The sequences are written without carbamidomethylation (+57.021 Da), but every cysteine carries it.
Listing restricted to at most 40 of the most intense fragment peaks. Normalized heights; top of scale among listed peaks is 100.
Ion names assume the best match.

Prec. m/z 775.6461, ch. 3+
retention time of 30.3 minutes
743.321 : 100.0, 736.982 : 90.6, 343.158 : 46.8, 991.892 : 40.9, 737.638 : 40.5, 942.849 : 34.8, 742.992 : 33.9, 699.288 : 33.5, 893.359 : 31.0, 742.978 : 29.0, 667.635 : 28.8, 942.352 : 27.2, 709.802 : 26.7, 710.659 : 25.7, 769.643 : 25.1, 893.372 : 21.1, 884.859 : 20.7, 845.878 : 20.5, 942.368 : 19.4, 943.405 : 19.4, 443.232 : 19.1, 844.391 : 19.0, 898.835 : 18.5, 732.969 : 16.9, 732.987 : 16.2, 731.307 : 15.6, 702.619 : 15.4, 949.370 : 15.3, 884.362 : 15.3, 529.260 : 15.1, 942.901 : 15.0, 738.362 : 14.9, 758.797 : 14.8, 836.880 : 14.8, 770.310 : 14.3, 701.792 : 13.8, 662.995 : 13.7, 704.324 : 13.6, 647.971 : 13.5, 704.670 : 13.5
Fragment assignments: 758.797 = y11(2+), 898.835 = y13(2+) +S[Phospho]I, 942.352 = y14(2+) +S, 991.892 = y15(2+) +V, 699.288 = y16(3+) +L, 343.158 = b3 +DNL, 529.260 = b5 +VS, 443.232 = y3-NH3, 709.802 = y11-H3PO4(2+), 893.359 = y14-H3PO4(2+), 942.901 = y15-H3PO4(2+), 884.362 = b15-H3PO4(2+), 742.992 = prec-H3PO4(3+), 769.643 = prec-H2O(3+), 884.859 = b15-H3PO4(2+) 13C, 942.849 = y14(2+) 13C, 943.405 = y15-H3PO4(2+) 13C
Interpretation: DNLVSS[Phospho]IHT[Phospho]DDS[Phospho]LEVERR [high, 85%]
PTMs: phosphorylation on S6, phosphorylation on T9 and phosphorylation on S12
Formula: C85H144N27O43P3
Precursor mass error: +1.7 ppm
Share of listed intensity explained: 43%
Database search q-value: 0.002
Neutral mass: 2323.916 Da

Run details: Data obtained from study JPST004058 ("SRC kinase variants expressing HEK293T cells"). Taxonomy: Homo sapiens. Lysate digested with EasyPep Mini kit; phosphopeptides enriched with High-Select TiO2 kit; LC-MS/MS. Recorded for this sample: strain: HEK293T; material: cell lysate; extract: TiO2 phosphopeptide enrichment; genotype: GFP only (control). The sample was digested using trypsin.